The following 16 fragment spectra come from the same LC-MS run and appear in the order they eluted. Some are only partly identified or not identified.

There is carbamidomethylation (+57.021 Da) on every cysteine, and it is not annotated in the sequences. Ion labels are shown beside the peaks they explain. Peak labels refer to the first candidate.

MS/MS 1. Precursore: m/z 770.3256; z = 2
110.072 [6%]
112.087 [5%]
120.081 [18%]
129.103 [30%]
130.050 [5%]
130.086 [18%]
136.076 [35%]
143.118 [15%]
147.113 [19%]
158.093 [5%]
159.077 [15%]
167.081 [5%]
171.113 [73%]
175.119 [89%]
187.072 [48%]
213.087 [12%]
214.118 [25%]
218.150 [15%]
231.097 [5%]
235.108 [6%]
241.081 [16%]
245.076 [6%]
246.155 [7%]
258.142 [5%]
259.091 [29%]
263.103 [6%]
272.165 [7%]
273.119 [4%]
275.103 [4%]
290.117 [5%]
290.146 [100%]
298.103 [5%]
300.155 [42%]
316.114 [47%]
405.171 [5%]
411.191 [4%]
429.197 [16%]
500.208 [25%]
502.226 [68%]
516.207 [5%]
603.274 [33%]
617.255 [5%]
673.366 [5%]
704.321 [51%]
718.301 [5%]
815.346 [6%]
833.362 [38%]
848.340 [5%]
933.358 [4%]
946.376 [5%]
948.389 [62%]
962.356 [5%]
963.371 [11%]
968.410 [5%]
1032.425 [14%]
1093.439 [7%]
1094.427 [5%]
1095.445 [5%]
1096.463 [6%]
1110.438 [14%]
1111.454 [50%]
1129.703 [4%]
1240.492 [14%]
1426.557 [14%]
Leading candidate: no confident match

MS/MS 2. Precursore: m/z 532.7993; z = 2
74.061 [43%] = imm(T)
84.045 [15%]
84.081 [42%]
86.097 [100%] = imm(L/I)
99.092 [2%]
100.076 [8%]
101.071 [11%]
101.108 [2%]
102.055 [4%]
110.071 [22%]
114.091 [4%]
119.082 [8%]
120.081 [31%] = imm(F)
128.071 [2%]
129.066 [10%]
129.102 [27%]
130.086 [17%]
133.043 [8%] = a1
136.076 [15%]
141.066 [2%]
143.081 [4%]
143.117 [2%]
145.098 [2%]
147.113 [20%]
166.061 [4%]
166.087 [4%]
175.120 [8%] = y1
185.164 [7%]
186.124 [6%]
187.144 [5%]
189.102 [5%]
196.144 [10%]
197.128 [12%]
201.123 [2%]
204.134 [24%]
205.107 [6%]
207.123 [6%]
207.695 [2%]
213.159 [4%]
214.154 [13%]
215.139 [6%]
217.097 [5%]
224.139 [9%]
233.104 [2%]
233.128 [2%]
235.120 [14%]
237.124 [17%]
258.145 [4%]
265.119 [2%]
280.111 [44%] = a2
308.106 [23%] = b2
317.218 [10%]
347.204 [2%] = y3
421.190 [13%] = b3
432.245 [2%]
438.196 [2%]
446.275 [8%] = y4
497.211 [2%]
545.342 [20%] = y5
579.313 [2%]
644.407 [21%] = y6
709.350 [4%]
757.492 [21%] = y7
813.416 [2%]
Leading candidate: CFLVVVATR
Probability correct: 99%

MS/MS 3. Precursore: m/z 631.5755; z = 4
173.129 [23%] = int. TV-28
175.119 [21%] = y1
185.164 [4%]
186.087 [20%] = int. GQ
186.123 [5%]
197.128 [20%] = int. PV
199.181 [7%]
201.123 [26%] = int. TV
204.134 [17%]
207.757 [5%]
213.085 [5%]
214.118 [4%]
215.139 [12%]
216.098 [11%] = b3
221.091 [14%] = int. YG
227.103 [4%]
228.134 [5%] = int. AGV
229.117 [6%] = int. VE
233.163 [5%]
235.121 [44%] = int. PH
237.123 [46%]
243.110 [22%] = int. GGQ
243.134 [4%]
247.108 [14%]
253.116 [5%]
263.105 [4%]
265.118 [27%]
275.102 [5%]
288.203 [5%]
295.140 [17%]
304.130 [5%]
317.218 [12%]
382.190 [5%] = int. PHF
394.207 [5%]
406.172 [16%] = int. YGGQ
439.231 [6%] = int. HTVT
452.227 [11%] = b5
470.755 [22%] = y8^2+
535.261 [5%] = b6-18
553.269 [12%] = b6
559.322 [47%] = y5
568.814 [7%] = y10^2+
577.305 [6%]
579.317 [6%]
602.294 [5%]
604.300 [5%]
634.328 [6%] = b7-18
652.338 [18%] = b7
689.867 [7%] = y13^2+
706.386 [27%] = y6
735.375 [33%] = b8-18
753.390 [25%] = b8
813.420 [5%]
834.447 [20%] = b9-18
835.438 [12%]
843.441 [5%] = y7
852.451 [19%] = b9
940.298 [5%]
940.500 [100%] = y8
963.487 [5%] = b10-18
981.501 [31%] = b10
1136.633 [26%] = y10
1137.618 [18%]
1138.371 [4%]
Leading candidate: SAGVHTVTVEYGGQPVPHFPSTVR as its M+1 isotope
Probability correct: 99%

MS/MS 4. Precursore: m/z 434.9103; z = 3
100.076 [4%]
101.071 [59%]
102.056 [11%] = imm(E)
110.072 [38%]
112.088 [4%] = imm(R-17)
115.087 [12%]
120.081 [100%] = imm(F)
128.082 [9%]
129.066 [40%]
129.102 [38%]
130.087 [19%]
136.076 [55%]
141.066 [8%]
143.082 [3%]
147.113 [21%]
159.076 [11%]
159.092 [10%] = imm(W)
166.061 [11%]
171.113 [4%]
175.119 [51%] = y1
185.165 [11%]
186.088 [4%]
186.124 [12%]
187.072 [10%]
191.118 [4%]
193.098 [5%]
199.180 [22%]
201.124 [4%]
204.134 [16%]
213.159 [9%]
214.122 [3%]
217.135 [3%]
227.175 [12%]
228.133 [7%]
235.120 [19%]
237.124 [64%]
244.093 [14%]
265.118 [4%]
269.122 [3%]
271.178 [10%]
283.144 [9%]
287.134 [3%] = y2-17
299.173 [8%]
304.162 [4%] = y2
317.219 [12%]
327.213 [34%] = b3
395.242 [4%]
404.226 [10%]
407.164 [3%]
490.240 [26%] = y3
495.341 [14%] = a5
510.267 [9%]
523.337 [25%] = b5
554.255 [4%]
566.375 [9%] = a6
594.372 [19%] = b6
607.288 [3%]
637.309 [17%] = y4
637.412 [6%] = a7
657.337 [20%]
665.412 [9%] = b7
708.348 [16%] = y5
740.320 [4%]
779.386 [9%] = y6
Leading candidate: RLGPVAAFWER as its M+1 isotope
Probability correct: 99%

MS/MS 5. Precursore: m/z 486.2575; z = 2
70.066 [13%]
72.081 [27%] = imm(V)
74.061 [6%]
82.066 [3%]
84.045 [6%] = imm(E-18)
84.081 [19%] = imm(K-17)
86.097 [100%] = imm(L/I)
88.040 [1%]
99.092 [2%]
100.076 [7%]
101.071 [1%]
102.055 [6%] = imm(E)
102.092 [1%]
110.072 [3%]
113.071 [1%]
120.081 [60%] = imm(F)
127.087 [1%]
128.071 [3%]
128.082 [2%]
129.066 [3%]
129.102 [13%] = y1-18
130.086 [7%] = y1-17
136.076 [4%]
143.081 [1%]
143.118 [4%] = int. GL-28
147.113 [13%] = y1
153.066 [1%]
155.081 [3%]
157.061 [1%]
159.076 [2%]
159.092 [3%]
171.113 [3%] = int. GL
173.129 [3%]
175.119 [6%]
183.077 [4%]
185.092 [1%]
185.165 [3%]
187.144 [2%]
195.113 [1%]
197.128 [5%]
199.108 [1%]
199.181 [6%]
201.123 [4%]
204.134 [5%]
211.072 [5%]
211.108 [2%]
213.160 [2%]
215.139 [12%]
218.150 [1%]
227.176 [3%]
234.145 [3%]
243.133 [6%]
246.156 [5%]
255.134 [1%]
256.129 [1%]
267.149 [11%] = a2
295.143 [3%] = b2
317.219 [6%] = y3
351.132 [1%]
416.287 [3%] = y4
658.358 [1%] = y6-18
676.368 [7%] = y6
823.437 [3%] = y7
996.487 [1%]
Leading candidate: FFEMVGLK as its M+1 isotope
Probability correct: 75%
Next best: other, 25%

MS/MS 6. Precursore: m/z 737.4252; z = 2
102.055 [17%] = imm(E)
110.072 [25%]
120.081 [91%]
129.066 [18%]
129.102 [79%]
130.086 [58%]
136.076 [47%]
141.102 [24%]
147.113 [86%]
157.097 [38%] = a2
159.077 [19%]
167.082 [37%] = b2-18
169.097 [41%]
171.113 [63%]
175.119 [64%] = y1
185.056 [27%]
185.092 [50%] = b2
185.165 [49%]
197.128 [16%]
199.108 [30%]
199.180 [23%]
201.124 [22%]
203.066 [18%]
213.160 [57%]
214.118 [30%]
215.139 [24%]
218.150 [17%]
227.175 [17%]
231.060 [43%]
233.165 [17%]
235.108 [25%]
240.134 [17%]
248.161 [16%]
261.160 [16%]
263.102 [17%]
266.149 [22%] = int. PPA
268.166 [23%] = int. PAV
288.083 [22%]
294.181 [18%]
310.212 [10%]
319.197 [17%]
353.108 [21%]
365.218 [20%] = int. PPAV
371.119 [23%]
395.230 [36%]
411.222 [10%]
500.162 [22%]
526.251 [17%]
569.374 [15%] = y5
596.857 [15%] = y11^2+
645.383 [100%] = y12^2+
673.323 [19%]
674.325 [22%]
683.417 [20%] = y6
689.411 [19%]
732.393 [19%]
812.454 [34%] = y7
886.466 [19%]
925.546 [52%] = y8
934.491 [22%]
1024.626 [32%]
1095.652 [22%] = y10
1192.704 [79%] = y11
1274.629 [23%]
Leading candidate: PSPPAVIENPALIR
Probability correct: 99%

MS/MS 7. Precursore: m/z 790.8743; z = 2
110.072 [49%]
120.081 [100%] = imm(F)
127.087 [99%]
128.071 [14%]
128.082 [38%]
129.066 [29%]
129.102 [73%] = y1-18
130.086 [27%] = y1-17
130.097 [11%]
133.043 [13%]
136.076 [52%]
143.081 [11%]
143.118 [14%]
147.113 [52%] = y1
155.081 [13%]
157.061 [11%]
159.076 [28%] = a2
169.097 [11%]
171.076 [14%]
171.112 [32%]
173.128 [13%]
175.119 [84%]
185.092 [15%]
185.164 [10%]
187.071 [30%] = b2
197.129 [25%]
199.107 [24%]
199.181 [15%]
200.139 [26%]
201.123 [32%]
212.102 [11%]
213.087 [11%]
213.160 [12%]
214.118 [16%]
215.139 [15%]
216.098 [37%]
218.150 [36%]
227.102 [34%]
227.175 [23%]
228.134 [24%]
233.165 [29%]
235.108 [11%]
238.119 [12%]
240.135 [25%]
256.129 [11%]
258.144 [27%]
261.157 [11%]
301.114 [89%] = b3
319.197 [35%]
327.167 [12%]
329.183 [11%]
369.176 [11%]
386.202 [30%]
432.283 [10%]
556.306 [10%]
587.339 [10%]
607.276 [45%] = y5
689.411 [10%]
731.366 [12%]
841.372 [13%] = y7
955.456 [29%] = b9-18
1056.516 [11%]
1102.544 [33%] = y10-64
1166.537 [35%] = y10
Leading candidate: GENLPDLSFPTDM[+15.9949]K as its M+1 isotope
Probability correct: 75%
Next best: other, 25%

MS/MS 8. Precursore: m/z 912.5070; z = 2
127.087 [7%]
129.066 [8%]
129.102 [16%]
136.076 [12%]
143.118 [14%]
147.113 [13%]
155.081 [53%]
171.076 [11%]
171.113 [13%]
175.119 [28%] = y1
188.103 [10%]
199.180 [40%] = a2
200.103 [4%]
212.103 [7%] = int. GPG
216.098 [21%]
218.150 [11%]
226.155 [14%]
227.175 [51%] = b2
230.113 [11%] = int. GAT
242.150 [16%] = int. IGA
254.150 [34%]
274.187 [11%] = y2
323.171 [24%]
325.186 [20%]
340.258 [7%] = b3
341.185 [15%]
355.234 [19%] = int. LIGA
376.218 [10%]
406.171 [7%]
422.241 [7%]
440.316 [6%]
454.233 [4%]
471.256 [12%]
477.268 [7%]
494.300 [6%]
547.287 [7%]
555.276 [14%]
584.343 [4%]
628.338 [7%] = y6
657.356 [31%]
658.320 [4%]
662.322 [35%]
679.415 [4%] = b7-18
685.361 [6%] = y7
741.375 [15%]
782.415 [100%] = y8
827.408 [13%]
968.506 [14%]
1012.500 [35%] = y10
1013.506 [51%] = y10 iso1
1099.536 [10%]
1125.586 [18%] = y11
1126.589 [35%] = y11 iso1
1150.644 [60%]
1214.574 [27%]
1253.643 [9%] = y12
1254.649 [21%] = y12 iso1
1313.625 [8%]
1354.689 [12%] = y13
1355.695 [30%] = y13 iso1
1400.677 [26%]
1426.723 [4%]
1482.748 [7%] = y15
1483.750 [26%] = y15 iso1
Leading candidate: LLIGATQLTEPGPGAEVR as its M+2 isotope
Probability correct: 99%

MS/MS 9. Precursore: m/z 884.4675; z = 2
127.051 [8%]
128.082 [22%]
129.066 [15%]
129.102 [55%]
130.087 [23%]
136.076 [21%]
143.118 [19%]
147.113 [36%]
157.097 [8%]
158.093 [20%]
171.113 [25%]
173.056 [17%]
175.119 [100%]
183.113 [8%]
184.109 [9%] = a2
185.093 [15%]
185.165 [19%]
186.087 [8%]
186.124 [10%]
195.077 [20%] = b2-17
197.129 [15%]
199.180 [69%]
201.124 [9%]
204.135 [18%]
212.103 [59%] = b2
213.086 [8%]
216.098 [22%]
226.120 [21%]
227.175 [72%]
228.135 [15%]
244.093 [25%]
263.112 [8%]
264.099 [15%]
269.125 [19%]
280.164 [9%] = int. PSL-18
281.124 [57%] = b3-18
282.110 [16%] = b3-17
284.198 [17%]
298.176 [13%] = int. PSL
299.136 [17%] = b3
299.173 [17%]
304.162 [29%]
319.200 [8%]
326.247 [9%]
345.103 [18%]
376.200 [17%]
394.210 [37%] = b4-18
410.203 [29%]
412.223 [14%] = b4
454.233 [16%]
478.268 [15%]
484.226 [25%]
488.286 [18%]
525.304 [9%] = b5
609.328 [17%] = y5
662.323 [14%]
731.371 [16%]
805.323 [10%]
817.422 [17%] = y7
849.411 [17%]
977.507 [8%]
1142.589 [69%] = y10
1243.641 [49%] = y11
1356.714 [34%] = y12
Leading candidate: NPSLLTPEVHASLDKF
Probability correct: 90%

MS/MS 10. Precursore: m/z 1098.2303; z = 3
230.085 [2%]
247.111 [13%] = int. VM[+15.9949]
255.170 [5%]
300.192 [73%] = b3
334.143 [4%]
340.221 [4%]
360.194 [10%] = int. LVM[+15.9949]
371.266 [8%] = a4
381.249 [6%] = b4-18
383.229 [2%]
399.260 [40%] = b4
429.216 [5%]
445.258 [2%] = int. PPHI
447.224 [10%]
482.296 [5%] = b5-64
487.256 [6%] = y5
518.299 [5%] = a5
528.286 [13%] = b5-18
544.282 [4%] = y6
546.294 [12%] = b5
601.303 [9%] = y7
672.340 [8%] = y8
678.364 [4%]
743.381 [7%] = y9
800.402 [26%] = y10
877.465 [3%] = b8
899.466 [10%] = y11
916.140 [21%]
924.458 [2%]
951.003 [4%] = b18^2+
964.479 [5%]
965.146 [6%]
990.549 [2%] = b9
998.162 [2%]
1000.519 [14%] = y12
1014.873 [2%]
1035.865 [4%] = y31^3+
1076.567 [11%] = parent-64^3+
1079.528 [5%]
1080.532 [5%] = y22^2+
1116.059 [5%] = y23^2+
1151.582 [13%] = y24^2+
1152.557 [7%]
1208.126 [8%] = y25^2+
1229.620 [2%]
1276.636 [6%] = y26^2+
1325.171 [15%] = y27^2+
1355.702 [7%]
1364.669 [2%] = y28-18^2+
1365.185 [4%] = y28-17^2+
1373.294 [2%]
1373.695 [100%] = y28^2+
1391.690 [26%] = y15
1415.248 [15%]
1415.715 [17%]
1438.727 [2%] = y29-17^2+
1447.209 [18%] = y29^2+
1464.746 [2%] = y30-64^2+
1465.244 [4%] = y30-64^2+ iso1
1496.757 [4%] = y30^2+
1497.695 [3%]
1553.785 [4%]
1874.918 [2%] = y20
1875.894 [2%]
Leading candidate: SVLVM[+15.9949]PPHIAAERPLTGDYEVTVGAAGGPGASR as its M+1 isotope
Probability correct: 99%

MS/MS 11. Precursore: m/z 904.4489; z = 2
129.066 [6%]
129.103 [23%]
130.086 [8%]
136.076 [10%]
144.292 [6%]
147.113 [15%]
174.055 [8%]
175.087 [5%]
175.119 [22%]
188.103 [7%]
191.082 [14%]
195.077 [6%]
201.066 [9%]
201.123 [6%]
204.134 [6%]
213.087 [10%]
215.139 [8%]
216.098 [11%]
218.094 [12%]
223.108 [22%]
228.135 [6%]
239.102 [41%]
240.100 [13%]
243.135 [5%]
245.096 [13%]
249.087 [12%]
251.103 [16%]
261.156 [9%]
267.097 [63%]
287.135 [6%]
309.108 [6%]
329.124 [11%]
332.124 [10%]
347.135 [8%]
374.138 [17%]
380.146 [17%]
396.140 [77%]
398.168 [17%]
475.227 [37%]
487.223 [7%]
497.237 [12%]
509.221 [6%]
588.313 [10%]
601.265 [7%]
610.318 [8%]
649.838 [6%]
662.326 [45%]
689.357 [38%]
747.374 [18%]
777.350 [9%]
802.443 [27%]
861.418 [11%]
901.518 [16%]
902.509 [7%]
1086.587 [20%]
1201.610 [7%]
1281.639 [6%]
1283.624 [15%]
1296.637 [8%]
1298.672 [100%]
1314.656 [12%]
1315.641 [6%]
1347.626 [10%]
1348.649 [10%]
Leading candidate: unidentified

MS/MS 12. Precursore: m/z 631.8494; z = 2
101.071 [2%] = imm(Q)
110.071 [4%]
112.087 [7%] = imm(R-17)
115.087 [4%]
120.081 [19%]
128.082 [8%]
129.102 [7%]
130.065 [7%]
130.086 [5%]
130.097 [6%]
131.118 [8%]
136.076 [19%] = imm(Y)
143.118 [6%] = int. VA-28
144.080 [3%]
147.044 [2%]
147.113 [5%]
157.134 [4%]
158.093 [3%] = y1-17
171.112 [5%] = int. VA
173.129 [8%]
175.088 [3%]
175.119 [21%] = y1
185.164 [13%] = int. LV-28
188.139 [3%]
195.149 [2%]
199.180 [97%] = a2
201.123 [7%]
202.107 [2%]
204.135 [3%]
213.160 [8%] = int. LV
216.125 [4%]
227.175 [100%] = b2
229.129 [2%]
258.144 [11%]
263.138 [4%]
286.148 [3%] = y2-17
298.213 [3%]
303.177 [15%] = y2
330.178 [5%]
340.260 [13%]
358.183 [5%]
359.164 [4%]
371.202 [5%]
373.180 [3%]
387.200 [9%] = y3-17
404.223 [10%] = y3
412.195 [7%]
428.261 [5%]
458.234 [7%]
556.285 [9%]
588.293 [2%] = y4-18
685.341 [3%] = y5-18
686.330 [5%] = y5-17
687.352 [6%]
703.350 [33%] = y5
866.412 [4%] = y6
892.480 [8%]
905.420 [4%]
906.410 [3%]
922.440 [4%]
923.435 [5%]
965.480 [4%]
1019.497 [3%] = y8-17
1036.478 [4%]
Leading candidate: LLVAYPW[+15.9949]TQR
Probability correct: 65%
Next best: LLVAYP[+15.9949]WTQR, 5%; other, 30%
Positional isomers that this scan does not fully resolve.

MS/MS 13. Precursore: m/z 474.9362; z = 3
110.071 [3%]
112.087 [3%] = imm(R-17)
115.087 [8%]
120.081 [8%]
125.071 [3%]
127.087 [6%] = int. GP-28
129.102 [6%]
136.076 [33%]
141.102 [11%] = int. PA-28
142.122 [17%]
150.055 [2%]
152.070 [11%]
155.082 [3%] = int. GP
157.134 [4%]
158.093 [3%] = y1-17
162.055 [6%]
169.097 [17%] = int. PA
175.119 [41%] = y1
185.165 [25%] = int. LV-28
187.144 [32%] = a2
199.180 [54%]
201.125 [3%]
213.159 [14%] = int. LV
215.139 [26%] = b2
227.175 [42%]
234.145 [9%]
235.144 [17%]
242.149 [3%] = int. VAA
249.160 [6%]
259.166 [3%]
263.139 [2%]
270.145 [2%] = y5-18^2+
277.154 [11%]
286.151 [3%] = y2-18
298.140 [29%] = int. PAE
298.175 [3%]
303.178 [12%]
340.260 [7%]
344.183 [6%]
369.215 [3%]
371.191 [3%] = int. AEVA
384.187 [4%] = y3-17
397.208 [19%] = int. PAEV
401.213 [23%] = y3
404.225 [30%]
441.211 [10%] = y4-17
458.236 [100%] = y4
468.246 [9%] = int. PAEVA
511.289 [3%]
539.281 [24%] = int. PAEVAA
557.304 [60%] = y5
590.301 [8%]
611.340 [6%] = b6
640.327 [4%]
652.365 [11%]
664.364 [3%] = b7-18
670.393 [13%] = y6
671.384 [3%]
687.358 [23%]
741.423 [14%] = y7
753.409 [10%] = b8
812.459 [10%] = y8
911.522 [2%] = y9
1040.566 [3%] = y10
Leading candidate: ITPAEVAALVGPER
Probability correct: 99%

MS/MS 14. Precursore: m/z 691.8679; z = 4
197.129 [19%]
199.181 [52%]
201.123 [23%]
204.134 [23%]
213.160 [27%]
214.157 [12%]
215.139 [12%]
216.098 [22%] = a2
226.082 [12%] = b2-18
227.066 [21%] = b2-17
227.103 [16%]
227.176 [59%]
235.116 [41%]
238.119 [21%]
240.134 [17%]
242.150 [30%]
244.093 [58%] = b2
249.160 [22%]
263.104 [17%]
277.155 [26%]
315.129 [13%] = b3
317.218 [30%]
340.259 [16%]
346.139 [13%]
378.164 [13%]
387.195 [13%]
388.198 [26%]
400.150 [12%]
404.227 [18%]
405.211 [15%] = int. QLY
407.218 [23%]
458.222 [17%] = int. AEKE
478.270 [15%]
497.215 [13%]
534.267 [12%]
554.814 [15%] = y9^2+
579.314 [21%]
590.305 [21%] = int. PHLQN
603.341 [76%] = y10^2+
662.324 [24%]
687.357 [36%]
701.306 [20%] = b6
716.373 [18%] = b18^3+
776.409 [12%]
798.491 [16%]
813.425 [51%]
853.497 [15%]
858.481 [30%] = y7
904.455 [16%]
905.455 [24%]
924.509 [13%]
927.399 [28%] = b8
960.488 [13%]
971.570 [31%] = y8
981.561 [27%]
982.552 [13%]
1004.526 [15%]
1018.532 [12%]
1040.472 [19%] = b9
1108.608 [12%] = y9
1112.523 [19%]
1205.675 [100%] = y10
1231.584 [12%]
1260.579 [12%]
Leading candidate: DQAEKEPELQLYIPHLQNNTILR as its M+2 isotope
Probability correct: 90%

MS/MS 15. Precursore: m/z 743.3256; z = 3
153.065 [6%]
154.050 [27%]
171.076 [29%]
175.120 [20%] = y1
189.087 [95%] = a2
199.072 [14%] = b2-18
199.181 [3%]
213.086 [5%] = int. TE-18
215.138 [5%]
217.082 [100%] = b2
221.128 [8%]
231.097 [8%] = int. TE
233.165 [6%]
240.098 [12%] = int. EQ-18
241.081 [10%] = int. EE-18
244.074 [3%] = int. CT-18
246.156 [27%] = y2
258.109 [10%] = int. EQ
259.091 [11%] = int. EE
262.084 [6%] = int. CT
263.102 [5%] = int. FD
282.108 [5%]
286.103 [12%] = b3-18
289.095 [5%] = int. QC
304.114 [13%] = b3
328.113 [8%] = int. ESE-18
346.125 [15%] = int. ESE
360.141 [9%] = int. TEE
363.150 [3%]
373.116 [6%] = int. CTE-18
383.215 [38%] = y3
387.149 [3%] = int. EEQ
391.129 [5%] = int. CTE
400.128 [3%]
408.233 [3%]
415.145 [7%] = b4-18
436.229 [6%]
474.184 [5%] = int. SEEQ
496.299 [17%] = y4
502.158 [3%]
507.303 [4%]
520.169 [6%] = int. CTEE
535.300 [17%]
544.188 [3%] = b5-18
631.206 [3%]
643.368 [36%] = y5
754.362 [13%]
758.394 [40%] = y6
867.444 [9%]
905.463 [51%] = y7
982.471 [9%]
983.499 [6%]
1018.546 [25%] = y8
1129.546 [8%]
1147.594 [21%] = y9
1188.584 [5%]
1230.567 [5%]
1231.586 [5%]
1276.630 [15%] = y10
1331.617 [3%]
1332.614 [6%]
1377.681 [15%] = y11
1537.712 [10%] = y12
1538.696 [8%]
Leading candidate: SESEEQCTEELFDFLHAR as its M+1 isotope
Probability correct: 99%

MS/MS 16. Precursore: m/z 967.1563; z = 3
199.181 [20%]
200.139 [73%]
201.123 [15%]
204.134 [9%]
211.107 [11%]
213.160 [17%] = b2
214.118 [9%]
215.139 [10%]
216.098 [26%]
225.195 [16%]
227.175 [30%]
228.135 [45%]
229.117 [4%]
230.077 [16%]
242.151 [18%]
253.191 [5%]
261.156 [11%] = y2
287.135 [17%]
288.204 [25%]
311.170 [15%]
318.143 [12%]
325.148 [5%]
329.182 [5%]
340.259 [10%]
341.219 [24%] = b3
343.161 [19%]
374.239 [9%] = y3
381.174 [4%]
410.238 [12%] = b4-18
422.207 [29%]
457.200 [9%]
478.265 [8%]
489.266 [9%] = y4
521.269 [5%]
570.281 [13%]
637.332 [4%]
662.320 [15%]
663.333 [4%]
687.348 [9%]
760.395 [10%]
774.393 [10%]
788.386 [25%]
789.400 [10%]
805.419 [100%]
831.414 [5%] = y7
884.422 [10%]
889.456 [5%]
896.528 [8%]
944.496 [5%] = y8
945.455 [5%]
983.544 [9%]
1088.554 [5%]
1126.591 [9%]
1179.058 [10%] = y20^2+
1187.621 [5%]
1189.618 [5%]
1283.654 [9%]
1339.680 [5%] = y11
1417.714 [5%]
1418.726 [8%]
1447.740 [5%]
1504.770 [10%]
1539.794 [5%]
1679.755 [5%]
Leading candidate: VLQSISVQMDENTLH[+15.9949]EILNEVDLNK as its M+2 isotope
Probability correct: 50%
Next best: VLQSISVQM[+15.9949]DENTLHEILNEVDLNK as its M+2 isotope, 35%; other, 15%
Positional isomers that this scan does not fully resolve.

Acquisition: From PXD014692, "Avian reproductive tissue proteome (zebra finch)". Sample origin: Taeniopygia guttata. Recorded for this sample: run type: fraction series; extract: RIPA buffer protein extract, SDS-PAGE in-gel tryptic digest. Enzyme: trypsin. Acquisition details: instrument Q Exactive, fragmentation HCD.